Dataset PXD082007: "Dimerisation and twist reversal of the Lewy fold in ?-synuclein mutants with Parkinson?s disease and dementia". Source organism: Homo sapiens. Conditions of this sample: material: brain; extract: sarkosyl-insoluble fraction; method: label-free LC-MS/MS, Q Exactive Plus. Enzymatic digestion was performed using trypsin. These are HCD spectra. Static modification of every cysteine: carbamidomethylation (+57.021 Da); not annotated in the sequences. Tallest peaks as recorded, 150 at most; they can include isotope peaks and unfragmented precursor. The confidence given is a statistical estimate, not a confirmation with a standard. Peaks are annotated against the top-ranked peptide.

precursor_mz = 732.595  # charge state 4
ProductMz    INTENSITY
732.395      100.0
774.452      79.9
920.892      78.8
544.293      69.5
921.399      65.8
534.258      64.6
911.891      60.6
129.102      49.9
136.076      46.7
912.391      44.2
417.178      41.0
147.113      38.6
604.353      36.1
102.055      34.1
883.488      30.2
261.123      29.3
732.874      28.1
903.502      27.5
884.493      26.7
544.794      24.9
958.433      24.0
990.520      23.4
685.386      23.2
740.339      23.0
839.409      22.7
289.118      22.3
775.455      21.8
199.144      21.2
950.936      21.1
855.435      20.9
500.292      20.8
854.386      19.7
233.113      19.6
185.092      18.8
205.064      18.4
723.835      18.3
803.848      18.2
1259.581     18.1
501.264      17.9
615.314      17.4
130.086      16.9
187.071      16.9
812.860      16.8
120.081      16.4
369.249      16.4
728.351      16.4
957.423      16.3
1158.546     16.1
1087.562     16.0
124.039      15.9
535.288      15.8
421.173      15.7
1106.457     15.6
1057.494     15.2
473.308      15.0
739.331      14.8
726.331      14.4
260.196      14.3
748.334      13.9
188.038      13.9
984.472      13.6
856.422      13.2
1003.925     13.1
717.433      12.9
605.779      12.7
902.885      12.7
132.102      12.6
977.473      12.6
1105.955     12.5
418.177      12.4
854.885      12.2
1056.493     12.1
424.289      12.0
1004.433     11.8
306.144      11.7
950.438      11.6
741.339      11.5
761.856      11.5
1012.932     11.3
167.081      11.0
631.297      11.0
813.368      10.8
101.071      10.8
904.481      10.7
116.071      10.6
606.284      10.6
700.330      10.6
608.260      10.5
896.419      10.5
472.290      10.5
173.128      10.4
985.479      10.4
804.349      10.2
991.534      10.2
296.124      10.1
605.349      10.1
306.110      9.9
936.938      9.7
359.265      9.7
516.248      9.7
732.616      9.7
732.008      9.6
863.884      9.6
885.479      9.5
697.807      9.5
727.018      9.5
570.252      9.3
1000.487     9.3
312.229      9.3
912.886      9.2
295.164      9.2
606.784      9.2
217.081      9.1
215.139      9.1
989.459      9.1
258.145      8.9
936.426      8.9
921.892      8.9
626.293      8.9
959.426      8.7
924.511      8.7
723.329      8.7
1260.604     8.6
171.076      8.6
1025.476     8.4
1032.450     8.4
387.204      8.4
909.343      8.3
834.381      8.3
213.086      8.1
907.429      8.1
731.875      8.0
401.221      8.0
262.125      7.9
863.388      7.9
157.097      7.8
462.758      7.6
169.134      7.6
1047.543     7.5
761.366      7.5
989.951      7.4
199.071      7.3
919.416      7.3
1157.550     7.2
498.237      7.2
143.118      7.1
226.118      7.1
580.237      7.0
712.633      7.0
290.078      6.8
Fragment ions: y1 +K = 147.11 | y2 +L = 260.20 | y3 +V = 359.27 | y4 +N = 473.31 | y5 +M = 604.35 | y6 +L = 717.43 | y7 +G = 774.45 | y8 +E = 903.50 | y9 +S = 990.52 | y10 +P = 1087.56 | y10²⁺ = 544.29 | y24⁴⁺ = 700.33 | b2 +EC = 290.08 | b11²⁺ = 697.81 | b12²⁺ +T = 748.33 | b13²⁺ +E = 812.86 | b14²⁺ +T = 863.39 | b15²⁺ +D = 920.89 | b17²⁺ +PS = 1012.93 | b19²⁺ +EG = 1105.96 | y1-H2O = 129.10 | y1-NH3 = 130.09 | y8-H2O = 885.48 | y10-H2O²⁺ = 535.29 | y18-H2O²⁺ = 989.46 | b10-H2O²⁺ = 631.30 | b12-H2O²⁺ = 739.33 | b13-H2O²⁺ = 803.85 | b14-H2O²⁺ = 854.39 | b15-H2O²⁺ = 911.89 | b17-H2O²⁺ = 1003.93 | a1 = 102.06 | precursor-NH3⁴⁺ = 728.35 | int. PS-CO = 157.10 | int. PS-H2O = 167.08 | int. PS = 185.09 | int. EG = 187.07 | int. DT-H2O = 199.07 | int. DP = 213.09 | int. DT = 217.08 | int. KE = 258.15 | int. CKE = 418.18 | immonium Y = 136.08 | y10²⁺+i = 544.79 | y7+i = 775.46 | b13-H2O²⁺+i = 804.35 | b13²⁺+i = 813.37 | b14-H2O²⁺+i = 854.89 | b14²⁺+i = 863.88 | b15-H2O²⁺+i = 912.39 | b15-H2O²⁺+2i = 912.89 | b15²⁺+i = 921.40 | b15²⁺+2i = 921.89 | b17-H2O²⁺+i = 1004.43 | b19²⁺+i = 1106.46
Assignment: ECKEKEKPSYDTETDPSEGLMNVLK - high
Molecular formula: C123H199N31O47S2 | Monoisotopic mass: 2926.3576 Da | Residues the ladder does not order: K3-D11